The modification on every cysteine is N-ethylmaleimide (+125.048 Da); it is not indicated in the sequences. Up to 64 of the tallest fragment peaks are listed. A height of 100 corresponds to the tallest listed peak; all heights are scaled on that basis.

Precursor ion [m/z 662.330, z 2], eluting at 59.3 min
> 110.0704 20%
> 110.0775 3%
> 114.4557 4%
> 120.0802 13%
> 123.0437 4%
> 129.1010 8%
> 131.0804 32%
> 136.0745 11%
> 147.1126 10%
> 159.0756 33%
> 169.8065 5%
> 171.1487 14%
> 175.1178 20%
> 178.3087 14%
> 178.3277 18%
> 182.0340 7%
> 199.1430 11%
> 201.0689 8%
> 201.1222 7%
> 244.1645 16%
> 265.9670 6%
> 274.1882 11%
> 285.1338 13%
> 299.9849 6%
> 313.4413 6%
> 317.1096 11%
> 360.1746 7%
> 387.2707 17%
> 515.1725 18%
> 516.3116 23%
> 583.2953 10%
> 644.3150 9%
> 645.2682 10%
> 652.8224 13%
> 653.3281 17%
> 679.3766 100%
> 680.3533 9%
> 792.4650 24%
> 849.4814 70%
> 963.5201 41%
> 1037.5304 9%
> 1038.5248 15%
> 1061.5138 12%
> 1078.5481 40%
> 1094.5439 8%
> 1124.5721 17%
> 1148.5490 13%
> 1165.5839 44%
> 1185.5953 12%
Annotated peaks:
* 175.1178 = y1+ +R
* 274.1882 = y2+ +V
* 387.2707 = y3+ +L
* 516.3116 = y4+ +E
* 679.3766 = y5+ +Y
* 792.4650 = y6+ +L
* 849.4814 = y7+ +G
* 963.5201 = y8+ +N
* 1078.5481 = y9+ +D
* 1165.5839 = y10+ +S
* 583.2953 = y10++
* 159.0756 = b2+ +SA
* 1061.5138 = y9-NH3+
* 1148.5490 = y10-NH3+
* 515.1725 = b6-NH3+
* 131.0804 = a2+
* 653.3281 = precursor-H2O++
* 317.1096 = int SDN
* 136.0745 = Y immonium
Best hit: SASDNGLYELVR
ID confidence: 0.99
Alternatives: none
Molecular formula: C56H90N16O21; Intensity explained: 64%; Measured neutral mass: 1322.645 Da; Cleavage: one end was not made by the enzyme; Residues the ladder does not order: S1-A2

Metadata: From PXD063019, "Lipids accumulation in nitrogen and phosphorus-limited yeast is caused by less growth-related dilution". Organisms in this study: Yarrowia lipolytica and Rhodotorula toruloides. Recorded for this sample: strain: IFO0880; material: cells; method: label-free data-dependent acquisition, Orbitrap Fusion Lumos. Proteolysis was carried out with trypsin. Peptide fragmentation: HCD.